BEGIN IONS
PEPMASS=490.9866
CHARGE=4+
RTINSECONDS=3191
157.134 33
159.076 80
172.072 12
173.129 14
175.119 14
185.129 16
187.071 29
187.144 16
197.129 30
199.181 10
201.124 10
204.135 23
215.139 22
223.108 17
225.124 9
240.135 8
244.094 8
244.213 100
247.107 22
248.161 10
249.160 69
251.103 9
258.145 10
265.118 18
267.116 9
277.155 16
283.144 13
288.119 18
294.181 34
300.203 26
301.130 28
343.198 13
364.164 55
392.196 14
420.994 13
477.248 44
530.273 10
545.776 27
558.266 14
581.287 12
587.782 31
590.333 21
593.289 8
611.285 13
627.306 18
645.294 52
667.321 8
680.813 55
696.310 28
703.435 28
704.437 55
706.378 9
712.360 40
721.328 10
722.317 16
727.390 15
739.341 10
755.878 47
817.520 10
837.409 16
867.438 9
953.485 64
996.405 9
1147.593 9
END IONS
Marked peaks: y2 +GK = 204.135, y3 +C(cam) = 364.164, y4 +I = 477.248, y5 +L = 590.333, y6 +H = 727.390, y8 +PE = 953.485, y9^2 +H = 545.776, y10^2 +Y = 627.306, y12^2 +GL = 712.360, y13^2 +S = 755.878, y14^2 +Y = 837.409, b2 +TG = 159.076, b3 +E = 288.119, int. SGL-H2O = 240.135, int. SGL = 258.145
Top candidate: TGEYSGLYHPEHLIC(cam)GK - almost certain
Modified residues: carbamidomethylation on C15; Chemical formula: C87H129N23O27S; Calculated monoisotopic mass: 1959.9149 Da; Precursor error: +1.2 ppm; Intensity explained: 32%; Backbone bonds with an ion: 12 of 16; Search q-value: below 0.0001; Organism: Entamoeba histolytica; Neutral mass: 1959.917 Da

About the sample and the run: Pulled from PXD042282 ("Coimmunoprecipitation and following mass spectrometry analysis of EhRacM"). Taxonomy: Entamoeba histolytica HM-1:IMSS. Sample details: strain: HM-1:IMSS; material: trophozoites; genotype: HA-EhRacM overexpression; treatment: DSP crosslinking; medium: BIS medium; extract: anti-HA co-immunoprecipitation eluate. The digest was prepared with trypsin. Spectra from Orbitrap Fusion Lumos.